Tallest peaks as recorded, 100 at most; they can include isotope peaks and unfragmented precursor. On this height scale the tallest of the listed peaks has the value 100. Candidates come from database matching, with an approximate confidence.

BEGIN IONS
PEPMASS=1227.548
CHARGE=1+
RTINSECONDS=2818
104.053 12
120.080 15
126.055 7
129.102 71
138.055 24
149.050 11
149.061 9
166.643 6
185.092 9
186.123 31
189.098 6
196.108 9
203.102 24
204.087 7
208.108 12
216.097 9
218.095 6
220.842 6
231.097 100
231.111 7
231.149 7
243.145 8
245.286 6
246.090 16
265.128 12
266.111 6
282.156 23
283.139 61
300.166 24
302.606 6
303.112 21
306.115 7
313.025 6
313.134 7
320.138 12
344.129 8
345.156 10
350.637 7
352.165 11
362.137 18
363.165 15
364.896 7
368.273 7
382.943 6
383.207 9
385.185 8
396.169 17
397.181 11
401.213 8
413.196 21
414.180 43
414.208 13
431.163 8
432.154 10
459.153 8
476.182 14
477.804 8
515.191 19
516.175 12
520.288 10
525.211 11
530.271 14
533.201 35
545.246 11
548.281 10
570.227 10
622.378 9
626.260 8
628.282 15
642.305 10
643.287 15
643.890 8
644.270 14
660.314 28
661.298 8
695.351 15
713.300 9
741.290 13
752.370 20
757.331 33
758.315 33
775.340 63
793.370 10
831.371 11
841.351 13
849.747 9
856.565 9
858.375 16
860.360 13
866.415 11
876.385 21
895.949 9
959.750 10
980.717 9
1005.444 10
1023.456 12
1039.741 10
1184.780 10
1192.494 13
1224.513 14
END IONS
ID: TEMNGKNTFW
Match probability: 99%
Close rivals: -
Elemental formula: C54H78N14O17S | Monoisotopic mass: 1226.5390 Da | Backbone bonds with an ion: 8 of 9 | Protein match: NADH dehydrogenase [ubiquinone] 1 alpha subcomplex subunit 12 (NDUFA12, Q9UI09)
Explained peaks: 352.165 is y2; 695.351 is y5; 752.370 is y6; 866.415 is y7; 231.097 is b2; 362.137 is b3; 476.182 is b4; 533.201 is b5; 661.298 is b6; 775.340 is b7; 876.385 is b8; 1023.456 is b9; 515.191 is b5-H2O; 516.175 is b5-NH3; 643.287 is b6-H2O; 644.270 is b6-NH3; 757.331 is b7-H2O; 758.315 is b7-NH3; 858.375 is b8-H2O; 1005.444 is b9-H2O; 203.102 is a2; 300.166 is NGK internal; 303.112 is MNG internal; 345.156 is NTF-H2O internal; 363.165 is NTF internal; 401.213 is GKNT internal; 414.208 is NGKN internal; 432.154 is EMNG internal; 104.053 is M immonium; 120.080 is F immonium

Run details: Source organism: Homo sapiens. Conditions of this sample: strain: C8166; material: T cell line cells; treatment: uninfected; extract: HLA class I-bound peptides (W6/32 immunoprecipitation). Note that the peptides were measured with no protease digestion. Note that the instrument was Orbitrap Fusion Lumos.